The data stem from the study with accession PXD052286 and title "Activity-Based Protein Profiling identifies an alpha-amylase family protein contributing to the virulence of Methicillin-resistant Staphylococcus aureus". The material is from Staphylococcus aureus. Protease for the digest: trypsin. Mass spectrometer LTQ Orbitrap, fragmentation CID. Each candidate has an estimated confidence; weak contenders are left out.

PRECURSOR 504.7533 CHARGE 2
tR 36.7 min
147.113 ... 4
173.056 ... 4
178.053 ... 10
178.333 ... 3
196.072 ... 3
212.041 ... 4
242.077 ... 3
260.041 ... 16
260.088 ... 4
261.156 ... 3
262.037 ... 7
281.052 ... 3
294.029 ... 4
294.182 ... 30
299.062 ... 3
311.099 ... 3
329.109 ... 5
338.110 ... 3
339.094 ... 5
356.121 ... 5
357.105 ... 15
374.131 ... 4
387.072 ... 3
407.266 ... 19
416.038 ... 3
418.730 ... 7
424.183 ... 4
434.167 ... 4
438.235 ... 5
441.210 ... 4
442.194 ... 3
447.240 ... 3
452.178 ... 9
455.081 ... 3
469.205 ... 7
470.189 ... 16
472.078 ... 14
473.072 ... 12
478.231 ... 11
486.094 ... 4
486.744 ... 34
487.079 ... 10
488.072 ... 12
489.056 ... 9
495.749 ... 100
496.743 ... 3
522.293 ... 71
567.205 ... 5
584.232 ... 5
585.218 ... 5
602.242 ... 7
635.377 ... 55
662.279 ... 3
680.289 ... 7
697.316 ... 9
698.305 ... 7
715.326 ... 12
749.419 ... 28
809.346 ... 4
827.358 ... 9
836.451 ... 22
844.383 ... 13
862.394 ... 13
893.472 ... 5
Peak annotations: {"147.113": "y1 +K", "294.182": "y2 +F", "407.266": "y3 +L", "522.293": "y4 +D", "635.377": "y5 +L", "749.419": "y6 +N", "836.451": "y7 +S", "418.730": "y7 2+", "893.472": "y8 +G", "447.240": "y8 2+", "173.056": "b2 +N[Deamidated]G", "260.088": "b3 +S", "374.131": "b4 +N", "602.242": "b6 +LD", "715.326": "b7 +L", "862.394": "b8 +F", "438.235": "y8-H2O 2+", "242.077": "b3-H2O", "356.121": "b4-H2O", "357.105": "b4-NH3", "469.205": "b5-H2O", "470.189": "b5-NH3", "584.232": "b6-H2O", "585.218": "b6-NH3", "697.316": "b7-H2O", "698.305": "b7-NH3", "844.383": "b8-H2O", "495.749": "precursor-H2O 2+"}
Shortlist:
* N[Deamidated]GSNLDLFK: 0.99
Monoisotopic mass: 1007.4924 Da; Intensity explained: 67%; Backbone bonds with an ion: 8 of 8; Source protein: Probable malate:quinone oxidoreductase 2 (mqo2, P65424); Position in protein: 330-338; Organism: Staphylococcus aureus; Precursor neutral mass: 1007.492 Da